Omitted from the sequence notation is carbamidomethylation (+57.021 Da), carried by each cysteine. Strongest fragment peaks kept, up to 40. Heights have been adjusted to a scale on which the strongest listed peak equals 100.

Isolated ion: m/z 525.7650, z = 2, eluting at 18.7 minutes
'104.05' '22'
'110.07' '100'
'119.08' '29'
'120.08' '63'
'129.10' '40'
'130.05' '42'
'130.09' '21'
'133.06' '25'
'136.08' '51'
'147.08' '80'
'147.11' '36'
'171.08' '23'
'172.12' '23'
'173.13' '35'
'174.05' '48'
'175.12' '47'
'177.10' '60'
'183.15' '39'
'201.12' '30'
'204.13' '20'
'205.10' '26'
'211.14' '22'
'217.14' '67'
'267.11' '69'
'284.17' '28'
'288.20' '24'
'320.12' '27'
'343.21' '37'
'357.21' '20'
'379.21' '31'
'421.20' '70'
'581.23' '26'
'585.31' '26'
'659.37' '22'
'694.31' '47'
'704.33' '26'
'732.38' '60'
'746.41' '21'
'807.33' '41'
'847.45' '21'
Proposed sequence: HEAENLPIQ
Probability: 95%
Other candidates: -
Modified residues: none
Theoretical neutral mass: 1049.5142 Da
Intensity explained: 25%
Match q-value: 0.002
Order taken from the database: H1-E2, A3-N5, P7-I8
Matched peaks: 110.07 Imm-H, 130.05 y1-17, 147.08 y1, 267.11 b2, 357.21 y3, 581.23 b5, 694.31 b6

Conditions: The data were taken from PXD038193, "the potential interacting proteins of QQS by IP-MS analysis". Sampled organism(s): Arabidopsis thaliana. Sample conditions: material: anthers; time: flower stage 12-15; genotype: QQS overexpression (35S:QQS-Flag); extract: anti-FLAG immunoprecipitation. The proteins underwent trypsin digestion. Fragment spectra were generated by HCD and measured on LTQ.